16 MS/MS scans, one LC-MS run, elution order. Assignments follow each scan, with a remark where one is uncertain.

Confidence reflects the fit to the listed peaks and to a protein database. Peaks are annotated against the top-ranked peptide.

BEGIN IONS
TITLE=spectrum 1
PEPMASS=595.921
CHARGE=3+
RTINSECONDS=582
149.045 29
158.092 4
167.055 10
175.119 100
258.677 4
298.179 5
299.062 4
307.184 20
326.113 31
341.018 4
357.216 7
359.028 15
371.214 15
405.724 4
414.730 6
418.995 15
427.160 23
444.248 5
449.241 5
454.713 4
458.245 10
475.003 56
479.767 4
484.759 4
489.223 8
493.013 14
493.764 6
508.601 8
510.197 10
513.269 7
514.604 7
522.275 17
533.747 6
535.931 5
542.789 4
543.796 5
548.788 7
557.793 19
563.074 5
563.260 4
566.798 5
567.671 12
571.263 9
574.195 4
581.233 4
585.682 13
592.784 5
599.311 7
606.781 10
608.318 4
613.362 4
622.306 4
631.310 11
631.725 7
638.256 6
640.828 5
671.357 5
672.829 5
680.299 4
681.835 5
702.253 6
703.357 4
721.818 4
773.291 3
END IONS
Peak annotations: 175.12 y(1) +R | 571.26 b(9)(2+) | 606.78 b(10)(2+) +A | 680.30 b(11)(2+) +M(+15.99) | 158.09 y(1)-17 | 613.36 b(4)-98 | 307.18 b(4)-98(2+) | 371.21 b(5)-98(2+) | 414.73 b(6)-98(2+) | 454.71 b(6)-18(2+) | 458.25 b(7)-98(2+) | 493.76 b(8)-98(2+) | 533.75 b(8)-18(2+) | 522.28 b(9)-98(2+) | 557.79 b(10)-98(2+) | 631.31 b(11)-98(2+) | 681.84 b(12)-98(2+) | 721.82 b(12)-18(2+)
Candidates:
1. (+229.16)-RASS(+79.97)QSSAGAM(+15.99)TC(+45.99)R via the M+2 peak (prob. 0.80)
2. (+229.16)-RAS(+79.97)SQSSAGAM(+15.99)TC(+45.99)R via the M+2 peak (prob. 0.15)
The peaks do not settle the modification site.

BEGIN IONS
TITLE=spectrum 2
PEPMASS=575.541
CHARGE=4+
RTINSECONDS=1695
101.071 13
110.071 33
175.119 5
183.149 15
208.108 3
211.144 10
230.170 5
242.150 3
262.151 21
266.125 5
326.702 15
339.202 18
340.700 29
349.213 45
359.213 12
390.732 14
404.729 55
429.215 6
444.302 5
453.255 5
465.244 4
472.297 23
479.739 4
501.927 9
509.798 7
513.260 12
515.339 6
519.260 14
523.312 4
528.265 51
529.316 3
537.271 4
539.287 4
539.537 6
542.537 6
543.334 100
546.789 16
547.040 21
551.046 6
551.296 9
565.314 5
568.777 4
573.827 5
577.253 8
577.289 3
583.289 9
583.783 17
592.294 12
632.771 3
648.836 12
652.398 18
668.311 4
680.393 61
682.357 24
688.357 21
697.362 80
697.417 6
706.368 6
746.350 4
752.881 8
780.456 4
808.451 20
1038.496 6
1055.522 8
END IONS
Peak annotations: 175.12 y(1) +R | 262.15 y(2) +S | 577.25 y(10)(2+) | 746.35 y(13)(2+) +PLQ | 359.21 b(1) +(+229.16)-E | 472.30 b(2) +I | 543.33 b(3) +A | 680.39 b(4) +H | 340.70 b(4)(2+) | 808.45 b(5) +Q | 404.73 b(5)(2+) | 453.26 b(6)(2+) +P | 509.80 b(7)(2+) +L | 573.83 b(8)(2+) +Q | 429.22 y(8)-98(2+) | 479.74 y(9)-98(2+) | 1055.52 y(10)-98 | 528.27 y(10)-98(2+) | 592.29 y(11)-98(2+) | 632.77 y(11)-17(2+) | 648.84 y(12)-98(2+) | 697.36 y(13)-98(2+) | 565.31 b(8)-17(2+) | 444.30 a(2) | 515.34 a(3) | 652.40 a(4) | 780.46 a(5) | 551.05 parent-98(4+) | 183.15 int PL-28 | 211.14 int PL | 242.15 int LQ | 266.13 int HQ | 339.20 int QPL | 101.07 immonium Q | 110.07 immonium H | 230.17 tag ion | 551.30 parent-98(4+) iso1
Candidates:
1. (+229.16)-EIAHQPLQPTGPSS(+79.97)RESR (prob. 0.50)
2. (+229.16)-EIAHQPLQPTGPS(+79.97)SRESR (prob. 0.40)
3. (+229.16)-EIAHQPLQPTGPSSRES(+79.97)R (prob. 0.10)
The peaks do not settle the modification site.

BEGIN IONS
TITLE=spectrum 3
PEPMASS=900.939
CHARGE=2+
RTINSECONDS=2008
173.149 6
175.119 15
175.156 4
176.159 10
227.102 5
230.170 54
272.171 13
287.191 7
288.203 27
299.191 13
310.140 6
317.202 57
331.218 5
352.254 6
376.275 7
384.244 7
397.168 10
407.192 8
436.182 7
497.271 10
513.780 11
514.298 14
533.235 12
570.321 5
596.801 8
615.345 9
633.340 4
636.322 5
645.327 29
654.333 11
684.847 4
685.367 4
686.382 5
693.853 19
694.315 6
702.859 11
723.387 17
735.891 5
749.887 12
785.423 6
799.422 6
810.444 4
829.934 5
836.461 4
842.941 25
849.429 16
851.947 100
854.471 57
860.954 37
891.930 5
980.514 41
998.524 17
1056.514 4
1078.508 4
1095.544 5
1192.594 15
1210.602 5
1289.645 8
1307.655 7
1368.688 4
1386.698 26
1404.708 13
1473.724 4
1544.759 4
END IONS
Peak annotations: 175.12 y(1) +R | 288.20 y(2) +I | 514.30 y(4) +PE | 615.35 y(5) +T | 686.38 y(6) +A | 854.47 y(8) +PA | 694.32 y(13)(2+) | 317.20 b(1) +(+229.16)-S | 723.39 b(5) | 497.27 y(4)-17 | 836.46 y(8)-18 | 980.51 y(10)-98 | 1095.54 y(11)-98 | 1192.59 y(12)-98 | 596.80 y(12)-98(2+) | 1289.65 y(13)-98 | 645.33 y(13)-98(2+) | 1386.70 y(14)-98 | 693.85 y(14)-98(2+) | 849.43 b(7)-98 | 851.95 parent-98(2+) | 891.93 parent-18(2+) | 227.10 int PE | 310.14 int PPD | 407.19 int PPPD | 230.17 tag ion
Candidates:
1. (+229.16)-SPPPDGS(+79.97)PAATPEIR (prob. 0.99)

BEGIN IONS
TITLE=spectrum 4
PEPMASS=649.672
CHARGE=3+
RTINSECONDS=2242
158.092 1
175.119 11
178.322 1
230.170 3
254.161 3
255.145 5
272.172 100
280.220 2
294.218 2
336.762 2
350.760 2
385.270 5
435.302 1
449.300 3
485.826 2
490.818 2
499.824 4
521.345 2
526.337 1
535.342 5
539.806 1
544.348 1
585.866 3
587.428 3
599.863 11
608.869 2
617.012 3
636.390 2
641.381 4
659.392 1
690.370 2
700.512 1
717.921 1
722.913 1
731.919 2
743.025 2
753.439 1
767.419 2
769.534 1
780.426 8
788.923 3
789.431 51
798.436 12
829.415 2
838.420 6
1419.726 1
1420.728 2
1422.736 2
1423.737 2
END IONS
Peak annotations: 175.12 y(1) +R | 272.17 y(2) +P | 587.43 b(1) +(+229.16)-K(+229.16) | 294.22 b(1)(2+) | 700.51 b(2) +I | 350.76 b(2)(2+) | 838.42 b(10)(2+) | 158.09 y(1)-17 | 254.16 y(2)-18 | 255.15 y(2)-17 | 769.53 b(3)-18 | 385.27 b(3)-18(2+) | 449.30 b(4)-18(2+) | 499.82 b(5)-98(2+) | 539.81 b(5)-18(2+) | 535.34 b(6)-98(2+) | 599.86 b(7)-98(2+) | 690.37 b(8)-18(2+) | 731.92 b(9)-98(2+) | 789.43 b(10)-98(2+) | 829.42 b(10)-18(2+) | 617.01 parent-98(3+) | 230.17 tag ion
Candidates:
1. (+229.16)-K(+229.16)ISQT(+79.97)AQ(+0.98)TYDPR (prob. 0.60)
2. (+229.16)-K(+229.16)IS(+79.97)QTAQTYDPR via the M+1 peak (prob. 0.20)

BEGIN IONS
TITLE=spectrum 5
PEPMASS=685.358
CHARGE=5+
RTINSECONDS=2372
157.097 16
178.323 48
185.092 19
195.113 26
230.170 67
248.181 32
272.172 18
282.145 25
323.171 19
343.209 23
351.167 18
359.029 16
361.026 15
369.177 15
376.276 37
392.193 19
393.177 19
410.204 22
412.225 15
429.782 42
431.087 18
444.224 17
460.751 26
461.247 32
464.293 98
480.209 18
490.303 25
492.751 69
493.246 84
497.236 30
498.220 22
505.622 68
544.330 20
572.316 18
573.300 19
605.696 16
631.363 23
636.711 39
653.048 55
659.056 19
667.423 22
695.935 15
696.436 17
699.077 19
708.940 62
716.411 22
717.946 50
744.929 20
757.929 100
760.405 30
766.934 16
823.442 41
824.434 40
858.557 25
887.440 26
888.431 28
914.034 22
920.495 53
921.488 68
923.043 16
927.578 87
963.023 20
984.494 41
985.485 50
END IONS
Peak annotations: 272.17 y(2) +PR | 343.21 y(3) +A | 572.32 y(5) +TQ | 887.44 y(8) +PAM(+15.99) | 444.22 y(8)(2+) | 984.49 y(9) +P | 492.75 y(9)(2+) | 858.56 b(3) +(+229.16)-RK(+229.16)D | 429.78 b(3)(2+) | 716.41 b(8)(2+) | 766.93 b(9)(2+) +T | 823.44 y(8)-64 | 412.23 y(8)-64(2+) | 920.50 y(9)-64 | 460.75 y(9)-64(2+) | 888.43 y(17)-17(2+) | 927.58 b(4)-98 | 464.29 b(4)-98(2+) | 667.42 b(8)-98(2+) | 717.95 b(9)-98(2+) | 757.93 b(9)-18(2+) | 963.02 b(13)-17(2+) | 282.15 int SPP | 323.17 int PPQ | 369.18 int SPPS | 410.20 int PPQS | 497.24 int PPSSQ | 230.17 tag ion
Candidates:
1. (+229.16)-RK(+229.16)DS(+79.97)PPLVTPPQSPPSSQPPAM(+15.99)TQAPR via the M+1 peak (prob. 0.50)
2. (+229.16)-RK(+229.16)DS(+79.97)PPLVTPPQ(+0.98)SPPSSQPPAM(+15.99)TQAPR (prob. 0.30)
3. (+229.16)-RK(+229.16)DS(+79.97)PPLVTPPQSPPSSQ(+0.98)PPAM(+15.99)TQAPR (prob. 0.05)
The extra dalton could be deamidation or an isotope peak.

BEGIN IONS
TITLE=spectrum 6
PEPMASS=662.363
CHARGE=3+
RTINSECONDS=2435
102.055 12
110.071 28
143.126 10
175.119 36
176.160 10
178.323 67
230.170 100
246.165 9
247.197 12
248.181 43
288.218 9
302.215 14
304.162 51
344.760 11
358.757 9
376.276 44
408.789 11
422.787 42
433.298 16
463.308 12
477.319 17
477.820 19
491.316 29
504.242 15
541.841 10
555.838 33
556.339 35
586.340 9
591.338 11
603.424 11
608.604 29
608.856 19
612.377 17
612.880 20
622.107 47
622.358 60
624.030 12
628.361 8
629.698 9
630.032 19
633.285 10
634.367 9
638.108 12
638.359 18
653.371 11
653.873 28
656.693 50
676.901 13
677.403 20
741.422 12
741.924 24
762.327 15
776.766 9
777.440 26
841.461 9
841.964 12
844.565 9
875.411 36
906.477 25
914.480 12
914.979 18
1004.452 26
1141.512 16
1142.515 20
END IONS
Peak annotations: nothing assigned
Candidates: no confident match

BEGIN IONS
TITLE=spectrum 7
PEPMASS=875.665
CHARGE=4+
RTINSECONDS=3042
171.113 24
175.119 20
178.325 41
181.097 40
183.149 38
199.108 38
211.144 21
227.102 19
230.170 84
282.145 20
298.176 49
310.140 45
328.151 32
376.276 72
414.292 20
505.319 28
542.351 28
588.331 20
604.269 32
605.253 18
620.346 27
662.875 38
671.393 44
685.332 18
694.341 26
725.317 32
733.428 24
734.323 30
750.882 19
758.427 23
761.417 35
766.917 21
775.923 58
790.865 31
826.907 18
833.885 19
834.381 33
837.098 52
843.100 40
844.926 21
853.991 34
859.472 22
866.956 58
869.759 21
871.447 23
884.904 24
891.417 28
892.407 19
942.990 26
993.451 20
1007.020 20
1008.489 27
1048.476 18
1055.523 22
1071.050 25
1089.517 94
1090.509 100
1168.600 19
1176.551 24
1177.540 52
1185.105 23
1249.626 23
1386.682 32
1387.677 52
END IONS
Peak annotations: 604.27 y(5) | 891.42 y(8) +SSL | 1089.52 y(10) +PT | 1176.55 y(11) +S | 1386.68 y(13) +PL | 685.33 y(13)-17(2+) | 871.45 b(6)-98 | 1387.68 b(12)-98 | 694.34 b(12)-98(2+) | 734.32 b(12)-18(2+) | 750.88 b(13)-98(2+) | 790.87 b(13)-18(2+) | 834.38 b(14)-18(2+) | 844.93 b(15)-98(2+) | 884.90 b(15)-18(2+) | 1008.49 b(18)-98(2+) | 1048.48 b(18)-18(2+) | 298.18 int PLS | 310.14 int PTE-18 | 328.15 int PTE | 230.17 tag ion
Candidates:
1. (+229.16)-RS(+79.97)N(+0.98)SVDTGPSSSLSTPTEPLSPTSSLGEERN (prob. 0.75)

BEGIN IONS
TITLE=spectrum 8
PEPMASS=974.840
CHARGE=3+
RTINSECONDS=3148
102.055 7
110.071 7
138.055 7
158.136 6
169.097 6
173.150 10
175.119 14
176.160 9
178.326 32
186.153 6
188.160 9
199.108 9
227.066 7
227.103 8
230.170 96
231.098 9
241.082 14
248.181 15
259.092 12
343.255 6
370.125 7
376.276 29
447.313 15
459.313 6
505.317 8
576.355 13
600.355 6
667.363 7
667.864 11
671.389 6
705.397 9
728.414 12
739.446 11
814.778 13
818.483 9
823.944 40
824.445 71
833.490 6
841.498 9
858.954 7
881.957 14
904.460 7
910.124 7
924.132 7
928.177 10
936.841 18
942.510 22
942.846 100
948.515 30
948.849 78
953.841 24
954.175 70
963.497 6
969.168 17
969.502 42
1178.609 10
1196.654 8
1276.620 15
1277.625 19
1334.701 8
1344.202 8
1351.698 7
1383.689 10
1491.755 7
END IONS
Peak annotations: 376.28 y(1) +K(+229.16) | 447.31 y(2) +A | 576.36 y(3) +E | 705.40 y(4) +E | 818.48 y(5) +L | 667.36 y(9)(2+) | 823.94 y(12)(2+) +AIQ(+0.98) | 1276.62 b(6) | 969.17 parent-17(3+) | 102.06 immonium E | 230.17 tag ion | 667.86 y(9)(2+) iso1 | 824.45 y(12)(2+) iso1 | 969.50 parent-17(3+) iso1 | 1277.63 b(6) iso1
Candidates:
1. (+229.16)-TK(+229.16)Y(+79.97)ETDAIQ(+0.98)RTEELEEAK(+229.16) (prob. 0.45)
2. (+229.16)-TK(+229.16)Y(+79.97)ETDAIQRTEELEEAK(+229.16) via the M+1 peak (prob. 0.40)
The extra dalton could be deamidation or an isotope peak.

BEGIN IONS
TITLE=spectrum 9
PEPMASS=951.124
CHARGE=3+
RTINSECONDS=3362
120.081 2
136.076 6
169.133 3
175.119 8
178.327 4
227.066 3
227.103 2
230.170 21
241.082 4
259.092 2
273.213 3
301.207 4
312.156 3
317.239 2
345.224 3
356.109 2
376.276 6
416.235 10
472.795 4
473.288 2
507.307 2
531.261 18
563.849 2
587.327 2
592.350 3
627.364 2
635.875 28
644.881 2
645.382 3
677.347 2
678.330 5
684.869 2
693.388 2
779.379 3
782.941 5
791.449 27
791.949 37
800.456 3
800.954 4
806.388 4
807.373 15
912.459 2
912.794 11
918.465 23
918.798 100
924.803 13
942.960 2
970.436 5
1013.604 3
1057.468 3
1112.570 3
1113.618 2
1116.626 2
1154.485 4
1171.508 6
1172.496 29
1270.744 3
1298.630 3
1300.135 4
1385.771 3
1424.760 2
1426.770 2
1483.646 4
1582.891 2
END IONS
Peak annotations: 175.12 y(1) +R | 345.22 y(3) +GL | 473.29 y(4) +Q | 587.33 y(5) +N | 472.80 y(6)(2+) +K(+229.16) | 684.87 y(10)(2+) | 301.21 b(1) +(+229.16)-A | 416.24 b(2) +D | 531.26 b(3) +N(+0.98) | 678.33 b(4) +F | 807.37 b(5) +E | 970.44 b(6) +Y | 1057.47 b(7) +S | 1172.50 b(8) +D | 1483.65 b(11) +PVD | 1013.60 y(7)-18 | 507.31 y(7)-18(2+) | 563.85 y(8)-18(2+) | 1270.74 y(10)-98 | 635.88 y(10)-98(2+) | 1385.77 y(11)-98 | 693.39 y(11)-98(2+) | 791.45 y(13)-98(2+) | 1154.49 b(8)-18 | 273.21 a(1) | 779.38 a(5) | 918.47 parent-98(3+) | 312.16 int DPV | 120.08 immonium F | 136.08 immonium Y | 230.17 tag ion | 791.95 y(13)-98(2+) iso1
Candidates:
1. (+229.16)-ADN(+0.98)FEYSDPVDGS(+79.97)ISK(+229.16)NQGLR (prob. 0.90)

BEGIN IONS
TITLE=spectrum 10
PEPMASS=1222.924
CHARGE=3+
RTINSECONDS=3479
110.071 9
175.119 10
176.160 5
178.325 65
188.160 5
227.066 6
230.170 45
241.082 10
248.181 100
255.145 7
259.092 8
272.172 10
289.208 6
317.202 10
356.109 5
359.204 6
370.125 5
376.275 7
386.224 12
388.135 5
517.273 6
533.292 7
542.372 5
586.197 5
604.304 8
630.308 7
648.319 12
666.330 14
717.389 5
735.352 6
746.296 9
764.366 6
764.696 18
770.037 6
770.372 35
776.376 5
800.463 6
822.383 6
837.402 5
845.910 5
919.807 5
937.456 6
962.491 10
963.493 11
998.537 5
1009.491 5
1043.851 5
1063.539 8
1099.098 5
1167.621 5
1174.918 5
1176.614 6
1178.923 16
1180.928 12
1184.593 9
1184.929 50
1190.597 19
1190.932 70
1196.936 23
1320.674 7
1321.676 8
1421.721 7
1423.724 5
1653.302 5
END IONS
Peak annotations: 175.12 y(1) +R | 272.17 y(2) +P | 359.20 y(3) +S | 517.27 y(5) +SA | 604.30 y(6) +S | 717.39 y(7) +L | 962.49 y(10) +GST | 1063.54 y(11) +T | 1176.61 y(12) +L | 1320.67 y(14) +GS | 1421.72 y(15) +T | 255.15 y(2)-17 | 110.07 immonium H | 230.17 tag ion | 963.49 y(10) iso1 | 1321.68 y(14) iso1
Candidates:
1. (+229.16)-ARS(+79.97)SFDSSTAENHSLSGSLTGSLTGSTLSSASPR via the M+2 peak (prob. 0.20)
2. (+229.16)-ARSS(+79.97)FDSSTAENHSLSGSLTGSLTGSTLSSASPR via the M+2 peak (prob. 0.15)
3. (+229.16)-ARSSFDS(+79.97)STAENHSLSGSLTGSLTGSTLSSASPR via the M+2 peak (prob. 0.15)
4. (+229.16)-ARSSFDSS(+79.97)TAENHSLSGSLTGSLTGSTLSSASPR via the M+2 peak (prob. 0.10)
The peaks do not settle the modification site.

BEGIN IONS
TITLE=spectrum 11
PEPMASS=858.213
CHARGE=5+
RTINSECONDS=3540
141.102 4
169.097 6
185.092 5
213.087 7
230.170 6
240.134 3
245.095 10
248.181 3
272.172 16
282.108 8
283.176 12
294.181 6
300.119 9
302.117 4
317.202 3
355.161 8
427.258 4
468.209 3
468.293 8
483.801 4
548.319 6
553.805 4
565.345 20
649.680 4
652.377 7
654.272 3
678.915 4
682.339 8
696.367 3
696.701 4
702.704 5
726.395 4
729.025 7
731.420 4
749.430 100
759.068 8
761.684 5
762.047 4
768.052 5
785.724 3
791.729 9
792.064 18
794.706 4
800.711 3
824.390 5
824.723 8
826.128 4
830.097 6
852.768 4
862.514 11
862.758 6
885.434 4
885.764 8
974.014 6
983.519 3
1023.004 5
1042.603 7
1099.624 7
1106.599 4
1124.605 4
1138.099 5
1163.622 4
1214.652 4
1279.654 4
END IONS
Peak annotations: 272.17 y(2) +PR | 468.29 y(4) +PV | 565.35 y(5) +P | 283.18 y(5)(2+) | 652.38 y(6) +S | 749.43 y(7) +P | 862.51 y(8) +L | 1106.60 y(10) +PM(+15.99) | 553.81 y(10)(2+) | 1163.62 y(11) +G | 317.20 b(1) +(+229.16)-S | 800.71 b(19)(3+) | 824.39 b(20)(3+) +A | 548.32 y(5)-17 | 731.42 y(7)-18 | 1042.60 y(10)-64 | 1099.62 y(11)-64 | 1214.65 y(12)-64 | 427.26 b(6)-98(2+) | 483.80 b(7)-98(2+) | 1023.00 b(16)-98(2+) | 141.10 int AP-28 | 169.10 int AP | 185.09 int SP | 213.09 int PD | 240.13 int PAA | 245.10 int PM(+15.99) | 282.11 int PDS-18 | 294.18 int PPV | 300.12 int PDS | 302.12 int GPM(+15.99) | 355.16 int PAAD | 468.21 int PDSPA | 230.17 tag ion | 824.72 b(20)(3+) iso1
Candidates:
1. (+229.16)-SPLRT(+79.97)SLSSLRSEHS(+79.97)N(+0.98)GTVAPDSPAADGPM(+15.99)LPSPPVPR (prob. 0.40)
2. (+229.16)-SPLRTS(+79.97)LSSLRSEHSNGTVAPDS(+79.97)PAADGPM(+15.99)LPSPPVPR via the M+1 peak (prob. 0.10)
3. (+229.16)-SPLRT(+79.97)SLSSLRSEHSNGTVAPDS(+79.97)PAADGPM(+15.99)LPSPPVPR via the M+1 peak (prob. 0.05)

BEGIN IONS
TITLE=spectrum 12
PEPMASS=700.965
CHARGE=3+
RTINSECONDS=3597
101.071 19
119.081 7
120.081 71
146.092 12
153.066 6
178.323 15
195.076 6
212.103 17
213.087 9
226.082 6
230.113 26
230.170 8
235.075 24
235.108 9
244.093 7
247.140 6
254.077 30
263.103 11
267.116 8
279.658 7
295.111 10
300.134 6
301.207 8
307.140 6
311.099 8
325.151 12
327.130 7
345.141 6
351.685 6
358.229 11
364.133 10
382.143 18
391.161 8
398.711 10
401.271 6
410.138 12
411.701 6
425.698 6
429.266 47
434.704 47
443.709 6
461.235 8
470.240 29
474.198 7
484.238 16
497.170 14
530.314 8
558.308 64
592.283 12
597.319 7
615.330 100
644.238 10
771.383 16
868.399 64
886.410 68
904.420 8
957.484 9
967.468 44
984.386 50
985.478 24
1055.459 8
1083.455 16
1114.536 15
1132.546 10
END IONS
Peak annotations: 301.21 b(1) +(+229.16)-A | 358.23 b(2) +G | 429.27 b(3) +A | 558.31 b(4) +E | 615.33 b(5) +G | 230.11 y(2)-98 | 597.32 b(5)-18 | 771.38 b(7)-18 | 886.41 b(8)-17 | 985.48 b(9)-17 | 1132.55 b(10)-17 | 401.27 a(3) | 530.31 a(4) | 345.14 int AEGS | 364.13 int FSM(+15.99)-18 | 382.14 int FSM(+15.99) | 391.16 int FDQ | 410.14 int M(+15.99)FD | 497.17 int SM(+15.99)FD | 101.07 immonium Q | 120.08 immonium F | 230.17 tag ion
Candidates:
1. (+229.16)-AGAEGSSNVFSM(+15.99)FDQT(+79.97)Q (prob. 0.50)
2. (+229.16)-AGAEGSSNVFS(+79.97)M(+15.99)FDQTQ (prob. 0.05)
The peaks do not settle the modification site.

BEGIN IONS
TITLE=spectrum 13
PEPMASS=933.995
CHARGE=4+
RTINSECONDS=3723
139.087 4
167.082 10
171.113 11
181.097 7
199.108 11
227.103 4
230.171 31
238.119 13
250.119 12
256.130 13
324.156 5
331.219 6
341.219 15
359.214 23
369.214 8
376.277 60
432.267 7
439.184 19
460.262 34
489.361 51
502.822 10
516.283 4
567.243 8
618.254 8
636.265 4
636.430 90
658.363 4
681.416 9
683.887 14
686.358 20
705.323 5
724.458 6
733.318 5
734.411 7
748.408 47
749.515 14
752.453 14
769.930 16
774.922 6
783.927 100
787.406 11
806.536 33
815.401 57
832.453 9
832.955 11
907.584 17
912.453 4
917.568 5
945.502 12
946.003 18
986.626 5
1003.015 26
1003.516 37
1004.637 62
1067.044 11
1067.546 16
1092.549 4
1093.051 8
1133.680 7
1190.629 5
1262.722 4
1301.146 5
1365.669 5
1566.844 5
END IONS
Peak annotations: 376.28 y(1) +K(+229.16) | 489.36 y(2) +L | 636.43 y(3) +F | 749.52 y(4) +I | 806.54 y(5) +G | 907.58 y(6) +T | 1004.64 y(7) +P | 502.82 y(7)(2+) | 1133.68 y(8) +E | 1262.72 y(9) +E | 774.92 b(10)(2+) | 986.63 y(7)-18 | 1092.55 b(16)-18(2+) | 238.12 int PTG-18 | 256.13 int PTG | 324.16 int EPP | 369.21 int PTGI | 439.18 int PPED | 516.28 int PTGIF | 567.24 int PPEDQ | 681.42 int EPPK(+229.16) | 752.45 int PPK(+229.16)EA | 230.17 tag ion | 1093.05 b(16)-18(2+) iso1
Candidates:
1. (+229.16)-Q(-17.03)TPEEPPK(+229.16)EAPPEDQSPTAEEPTGIFLK(+229.16) (prob. 0.35)

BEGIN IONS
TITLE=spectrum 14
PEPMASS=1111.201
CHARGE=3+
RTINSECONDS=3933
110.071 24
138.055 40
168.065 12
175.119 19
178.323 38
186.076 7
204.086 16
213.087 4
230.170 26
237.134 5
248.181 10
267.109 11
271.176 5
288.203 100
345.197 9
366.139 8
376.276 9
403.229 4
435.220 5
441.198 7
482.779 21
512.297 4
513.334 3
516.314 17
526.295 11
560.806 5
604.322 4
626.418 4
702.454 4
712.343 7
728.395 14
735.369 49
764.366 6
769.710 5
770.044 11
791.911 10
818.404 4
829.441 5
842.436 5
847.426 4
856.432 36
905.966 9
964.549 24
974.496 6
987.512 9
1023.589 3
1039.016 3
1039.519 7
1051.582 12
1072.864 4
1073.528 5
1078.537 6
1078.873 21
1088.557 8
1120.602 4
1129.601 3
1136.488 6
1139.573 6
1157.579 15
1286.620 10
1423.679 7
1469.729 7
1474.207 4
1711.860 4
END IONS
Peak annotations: 175.12 y(1) +R | 288.20 y(2) +I | 403.23 y(3) +D | 516.31 y(4) +I | 728.40 y(6) +PN(+0.98) | 829.44 y(7) +T | 987.51 y(9) +GT | 1088.56 y(10) +T | 345.20 b(1) +(+229.16)-D | 702.45 b(2) +K(+229.16) | 964.55 b(4) +FD | 482.78 b(4)(2+) | 1051.58 b(5) +S | 526.30 b(5)(2+) | 271.18 y(2)-17 | 1157.58 y(11)-18 | 1286.62 y(12)-18 | 1423.68 y(13)-18 | 712.34 y(13)-18(2+) | 1023.59 a(5) | 213.09 int PN(+0.98) | 237.13 int VH | 267.11 int HE | 441.20 int PN(+0.98)ID | 110.07 immonium H | 230.17 tag ion
Candidates:
1. (+229.16)-DK(+229.16)FDSC(+45.99)SFDLEVHESTGTTPN(+0.98)IDIR (prob. 0.98)

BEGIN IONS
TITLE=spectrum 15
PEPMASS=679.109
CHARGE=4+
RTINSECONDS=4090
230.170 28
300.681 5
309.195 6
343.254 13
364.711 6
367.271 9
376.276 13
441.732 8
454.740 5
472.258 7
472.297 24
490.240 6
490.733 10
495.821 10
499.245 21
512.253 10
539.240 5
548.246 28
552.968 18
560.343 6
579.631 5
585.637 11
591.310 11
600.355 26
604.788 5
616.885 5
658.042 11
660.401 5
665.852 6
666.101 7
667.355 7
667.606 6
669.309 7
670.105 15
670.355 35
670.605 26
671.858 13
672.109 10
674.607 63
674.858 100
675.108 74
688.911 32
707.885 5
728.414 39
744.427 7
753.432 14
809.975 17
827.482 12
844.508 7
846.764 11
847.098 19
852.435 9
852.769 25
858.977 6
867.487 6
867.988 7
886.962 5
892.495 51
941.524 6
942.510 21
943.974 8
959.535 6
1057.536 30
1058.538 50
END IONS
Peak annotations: 376.28 y(1) +K(+229.16) | 367.27 y(2)(2+) +K(+229.16) | 495.82 y(4)(2+) +QE | 560.34 y(5)(2+) +E | 616.89 y(6)(2+) +L | 660.40 y(7)(2+) +S | 688.91 y(8)(2+) +G | 753.43 y(9)(2+) +E | 809.98 y(10)(2+) +L | 591.31 y(11)(3+) +D(+37.95) | 943.97 y(12)(2+) +D | 1057.54 y(14)(2+) +QV | 343.25 b(1) +(+229.16)-L | 472.30 b(2) +E | 600.36 b(3) +Q | 728.41 b(4) +Q | 827.48 b(5) +V | 942.51 b(6) +D | 744.43 y(9)-18(2+) | 674.61 parent-18(4+) | 674.86 parent-17(4+) | 230.17 tag ion | 675.11 parent-17(4+) iso1
Candidates:
1. (+229.16)-LEQQVDDLEGSLEQEK(+229.16)K(+229.16) plus a calcium ion in place of two protons (+37.947 Da), site not determined (prob. 0.90)

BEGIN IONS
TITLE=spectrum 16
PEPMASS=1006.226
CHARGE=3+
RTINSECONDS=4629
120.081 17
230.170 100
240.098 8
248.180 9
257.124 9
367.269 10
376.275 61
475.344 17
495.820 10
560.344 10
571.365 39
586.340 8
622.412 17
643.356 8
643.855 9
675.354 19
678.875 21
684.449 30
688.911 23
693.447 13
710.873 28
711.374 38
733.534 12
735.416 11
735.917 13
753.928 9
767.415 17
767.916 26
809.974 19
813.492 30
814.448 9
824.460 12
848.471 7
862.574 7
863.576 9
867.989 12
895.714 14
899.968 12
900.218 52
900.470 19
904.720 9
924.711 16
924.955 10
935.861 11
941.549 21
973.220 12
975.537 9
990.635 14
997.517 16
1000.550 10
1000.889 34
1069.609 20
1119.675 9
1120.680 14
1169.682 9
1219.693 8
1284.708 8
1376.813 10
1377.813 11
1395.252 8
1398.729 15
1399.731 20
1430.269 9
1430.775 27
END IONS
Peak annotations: 376.28 y(1) +K(+229.16) | 733.53 y(2) +K(+229.16) | 367.27 y(2)(2+) | 862.57 y(3) +E | 990.64 y(4) +Q | 495.82 y(4)(2+) | 1119.68 y(5) +E | 560.34 y(5)(2+) | 1376.81 y(8) +GSL | 688.91 y(8)(2+) | 809.97 y(10)(2+) +LE | 571.37 b(2) +(+229.16)-IK(+100.02) | 684.45 b(3) +L | 813.49 b(4) +E | 941.55 b(5) +Q | 1069.61 b(6) +Q | 1398.73 b(9) +VDD | 1000.55 parent-17(3+) | 230.17 tag ion | 1000.89 parent-17(3+) iso1 | 1377.81 y(8) iso1 | 1399.73 b(9) iso1
Candidates:
1. (+229.16)-IK(+100.02)LEQQVDDLEGSLEQEK(+229.16)K(+229.16) (prob. 0.90)

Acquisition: Material from Mus musculus was analysed. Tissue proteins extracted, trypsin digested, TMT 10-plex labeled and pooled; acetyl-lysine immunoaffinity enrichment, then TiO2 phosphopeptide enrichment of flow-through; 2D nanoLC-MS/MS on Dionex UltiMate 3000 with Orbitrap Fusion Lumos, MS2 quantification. Protease for the digest: trypsin. Instrument: Orbitrap Fusion Lumos.